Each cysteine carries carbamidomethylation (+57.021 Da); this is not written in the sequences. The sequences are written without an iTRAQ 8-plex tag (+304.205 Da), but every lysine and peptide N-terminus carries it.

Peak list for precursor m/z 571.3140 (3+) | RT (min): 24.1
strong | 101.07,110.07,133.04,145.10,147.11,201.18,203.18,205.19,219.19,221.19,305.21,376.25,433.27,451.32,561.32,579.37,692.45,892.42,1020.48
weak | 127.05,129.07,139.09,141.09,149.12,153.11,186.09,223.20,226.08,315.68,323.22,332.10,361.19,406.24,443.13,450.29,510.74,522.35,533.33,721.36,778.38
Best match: AGQCGNQIGAK
Certainty: very strong
Other contenders: none in contention
Mods: only the fixed ones; Calculated mass: 1710.9297 Da; Matched intensity: 57%; Bonds covered: 10 of 10; Cleavage: one end was not made by the enzyme
Peak assignments:
  101.07 Q immonium
  129.07 GA internal
  133.04 C(cam) immonium
  186.09 GQ internal
  305.21 cleaved tag
  376.25 b1
  433.27 b2
  451.32 y1
  522.35 y2
  533.33 a3
  561.32 b3
  579.37 y3
  692.45 y4
  721.36 b4
  778.38 b5
  892.42 b6
  1020.48 b7

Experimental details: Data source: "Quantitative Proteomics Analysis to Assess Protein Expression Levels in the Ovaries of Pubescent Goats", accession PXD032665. The analysed material came from Capra hircus. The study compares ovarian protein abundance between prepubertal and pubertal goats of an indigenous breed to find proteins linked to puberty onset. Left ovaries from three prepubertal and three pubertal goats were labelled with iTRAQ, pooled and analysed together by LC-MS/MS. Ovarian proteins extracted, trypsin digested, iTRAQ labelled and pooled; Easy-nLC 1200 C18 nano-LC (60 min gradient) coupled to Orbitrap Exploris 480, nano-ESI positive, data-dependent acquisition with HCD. Experimental condition: strain: Anhui white goat; material: ovary; itraq mix: prepubertal and pubertal ovaries. The digestion used trypsin.